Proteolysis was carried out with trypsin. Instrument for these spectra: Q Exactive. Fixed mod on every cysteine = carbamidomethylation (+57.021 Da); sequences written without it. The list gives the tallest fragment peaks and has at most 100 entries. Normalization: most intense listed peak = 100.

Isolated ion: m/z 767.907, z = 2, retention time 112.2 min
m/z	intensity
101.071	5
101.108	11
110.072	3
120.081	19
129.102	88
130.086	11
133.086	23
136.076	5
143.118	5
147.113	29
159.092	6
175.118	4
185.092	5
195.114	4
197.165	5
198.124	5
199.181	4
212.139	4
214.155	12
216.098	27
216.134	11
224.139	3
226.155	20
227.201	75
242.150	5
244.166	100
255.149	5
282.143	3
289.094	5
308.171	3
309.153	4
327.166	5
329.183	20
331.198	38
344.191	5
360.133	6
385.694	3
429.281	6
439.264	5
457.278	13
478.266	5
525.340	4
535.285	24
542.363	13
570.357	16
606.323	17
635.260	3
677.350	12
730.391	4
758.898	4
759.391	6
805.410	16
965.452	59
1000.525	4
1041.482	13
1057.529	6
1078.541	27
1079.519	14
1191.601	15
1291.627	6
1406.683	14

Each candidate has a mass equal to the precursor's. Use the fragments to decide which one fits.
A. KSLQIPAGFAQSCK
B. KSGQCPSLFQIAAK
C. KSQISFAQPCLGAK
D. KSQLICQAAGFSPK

Candidate D. For the b and y ions, the match counts are 7 for A, 4 for B, 7 for C and 20 for D.

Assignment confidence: 99%
Explained peaks:
101.071 → imm. Q
101.108 → a1
120.081 → imm. F
129.102 → y1-H2O
130.086 → y1-NH3
147.113 → y1
185.092 → internal SP
198.124 → b2-H2O
214.155 → internal QL-CO
216.098 → internal SQ
216.134 → b2
226.155 → y2-H2O
242.150 → internal QL
244.166 → y2
289.094 → internal CQ
327.166 → b3-NH3
329.183 → internal SQL
331.198 → y3
344.191 → b3
360.133 → internal CQA
429.281 → a4
439.264 → b4-H2O
457.278 → b4
478.266 → y4
535.285 → y5
542.363 → a5
570.357 → b5
606.323 → y6
677.350 → y7
730.391 → b6
758.898 → precursor-H2O++
759.391 → precursor-NH3++
805.410 → y8
965.452 → y9
1000.525 → b9
1057.529 → b10
1078.541 → y10
1191.601 → y11
1291.627 → b12
1406.683 → y13